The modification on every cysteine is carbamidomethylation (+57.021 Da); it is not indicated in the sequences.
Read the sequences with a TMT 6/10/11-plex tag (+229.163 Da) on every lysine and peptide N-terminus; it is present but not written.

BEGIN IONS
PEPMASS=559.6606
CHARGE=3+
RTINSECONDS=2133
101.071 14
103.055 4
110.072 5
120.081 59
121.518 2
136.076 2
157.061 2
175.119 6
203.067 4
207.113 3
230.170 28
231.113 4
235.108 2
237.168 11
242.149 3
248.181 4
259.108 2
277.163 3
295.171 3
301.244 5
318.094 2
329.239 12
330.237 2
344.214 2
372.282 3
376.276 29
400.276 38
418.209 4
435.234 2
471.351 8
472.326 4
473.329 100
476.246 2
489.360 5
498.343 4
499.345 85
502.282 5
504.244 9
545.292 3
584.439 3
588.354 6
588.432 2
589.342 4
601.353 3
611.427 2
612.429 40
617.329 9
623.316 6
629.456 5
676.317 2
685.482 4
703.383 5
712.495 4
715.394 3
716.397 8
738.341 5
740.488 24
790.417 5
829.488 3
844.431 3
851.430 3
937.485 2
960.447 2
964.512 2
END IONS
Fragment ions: 376.276 = y1, 473.329 = y2, 237.168 = y2^2+, 588.354 = y3, 703.383 = y4, 790.417 = y5, 937.485 = y6, 329.239 = b1, 400.276 = b2, 499.345 = b3, 612.429 = b4, 740.488 = b5, 301.244 = a1, 372.282 = a2, 471.351 = a3, 712.495 = a5, 203.067 = internal-SD, 207.113 = internal-FS-CO, 235.108 = internal-FS, 242.149 = internal-IQ, 318.094 = internal-SDD, 101.071 = immonium Q, 120.081 = immonium F, 230.170 = tag ion
Rank 1: VAVIQFSDDPK [0.99]
PTMs: only the fixed ones
Elemental formula: C71[13C]8H127N15[15N]2O22
Precursor error: +2.9 ppm
Matched intensity: 77%
Backbone bonds with an ion: 10 of 10
Source protein: Collagen alpha-3(VI) chain (COL6A3, P12111)
Neutral mass: 1675.960 Da

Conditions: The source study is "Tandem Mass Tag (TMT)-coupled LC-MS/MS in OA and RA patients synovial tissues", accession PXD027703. Sample from Homo sapiens. Synovial tissue lysed in SDT buffer (SDS, Tris, DTT), trypsin digestion, TMT labelling, high pH reversed-phase fractionation into fractions, LC-MS/MS on Q Exactive. Sample details: run type: fraction series; material: synovial tissue; mixed groups: rheumatoid arthritis pools and osteoarthritis pools; extract: high pH reversed-phase peptide fraction. Protease for the digest: trypsin. Spectra were recorded on Q Exactive using HCD fragmentation.